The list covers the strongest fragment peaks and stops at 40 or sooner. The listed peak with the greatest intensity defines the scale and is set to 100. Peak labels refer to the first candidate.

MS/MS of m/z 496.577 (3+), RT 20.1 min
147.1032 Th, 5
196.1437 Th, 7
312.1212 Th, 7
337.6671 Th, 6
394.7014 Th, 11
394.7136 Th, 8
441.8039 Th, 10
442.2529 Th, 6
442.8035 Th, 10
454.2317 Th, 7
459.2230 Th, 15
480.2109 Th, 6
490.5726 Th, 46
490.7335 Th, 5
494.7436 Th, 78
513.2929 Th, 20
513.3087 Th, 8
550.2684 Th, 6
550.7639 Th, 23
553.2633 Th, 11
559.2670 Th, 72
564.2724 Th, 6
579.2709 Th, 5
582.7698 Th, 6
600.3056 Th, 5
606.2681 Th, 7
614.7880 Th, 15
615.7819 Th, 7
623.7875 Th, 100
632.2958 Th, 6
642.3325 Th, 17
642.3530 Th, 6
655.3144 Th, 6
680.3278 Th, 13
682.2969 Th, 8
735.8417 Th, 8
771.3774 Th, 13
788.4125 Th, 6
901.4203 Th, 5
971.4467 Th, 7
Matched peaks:
494.7436,y8++
559.2670,y9++
971.4467,b9
564.2724,b10++
642.3325,y5-NH3
550.2684,y9-H2O++
490.5726,parent-H2O+++
Ranking:
1) EQLEEEAAARE[+57.0215]R (prob. 0.25)
2) EQLEE[+57.0215]EAAARER (prob. 0.05)
3) EQLEEE[+57.0215]AAARER (prob. 0.05)
4) anything else (prob. 0.65)

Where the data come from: The biological material was derived from Homo sapiens. Sample conditions: strain: FreeStyle 293-F; material: cells; treatment: vehicle (DMSO); time: 10 min. Enzyme used for proteolysis: trypsin.